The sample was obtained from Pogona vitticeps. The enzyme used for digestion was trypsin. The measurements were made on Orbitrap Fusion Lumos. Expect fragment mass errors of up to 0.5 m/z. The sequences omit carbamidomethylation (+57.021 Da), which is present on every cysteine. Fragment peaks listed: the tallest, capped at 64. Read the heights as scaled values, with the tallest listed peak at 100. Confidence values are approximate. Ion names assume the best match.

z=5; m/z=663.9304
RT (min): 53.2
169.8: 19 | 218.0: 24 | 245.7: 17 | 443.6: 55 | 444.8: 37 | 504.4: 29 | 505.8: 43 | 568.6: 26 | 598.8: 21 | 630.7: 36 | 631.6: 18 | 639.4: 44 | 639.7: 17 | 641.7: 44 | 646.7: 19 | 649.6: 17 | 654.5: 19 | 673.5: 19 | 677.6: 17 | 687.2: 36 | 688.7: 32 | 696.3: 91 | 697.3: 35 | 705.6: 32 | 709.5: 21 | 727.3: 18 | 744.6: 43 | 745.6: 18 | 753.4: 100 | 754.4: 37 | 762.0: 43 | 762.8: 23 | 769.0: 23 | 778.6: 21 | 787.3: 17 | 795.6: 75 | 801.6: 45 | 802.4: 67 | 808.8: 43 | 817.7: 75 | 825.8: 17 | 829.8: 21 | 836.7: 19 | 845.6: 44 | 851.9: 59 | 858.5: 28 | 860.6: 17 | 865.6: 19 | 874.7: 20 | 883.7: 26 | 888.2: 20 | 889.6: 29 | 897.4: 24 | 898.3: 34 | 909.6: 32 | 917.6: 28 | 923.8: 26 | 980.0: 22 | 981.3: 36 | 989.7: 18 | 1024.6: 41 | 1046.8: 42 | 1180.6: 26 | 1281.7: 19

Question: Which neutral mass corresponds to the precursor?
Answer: Neutral mass = 5 × (m/z − 1.00728) = 3314.616 Da.

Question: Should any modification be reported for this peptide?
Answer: Nope.

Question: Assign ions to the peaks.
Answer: {"y4": 504.4, "b11++": 639.4, "y5 or y12++": 641.7, "b12++": 696.3, "y13++": 705.6, "y14++": 762.0, "y7-NH3": 778.6, "y7": 795.6, "b14-H2O++": 808.8, "b14++": 817.7, "y22+++": 825.8, "y8": 909.6, "y9": 1024.6, "y11 or y21++": 1180.6, "y12": 1281.7}

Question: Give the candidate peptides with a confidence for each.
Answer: LRDKMTPNGYTLDQCIQTGVDNPGHPFIK, probability 99%

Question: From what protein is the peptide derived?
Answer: Creatine kinase S-type, mitochondrial (CKMT2, A0A6J0TID5), residues 76 to 104.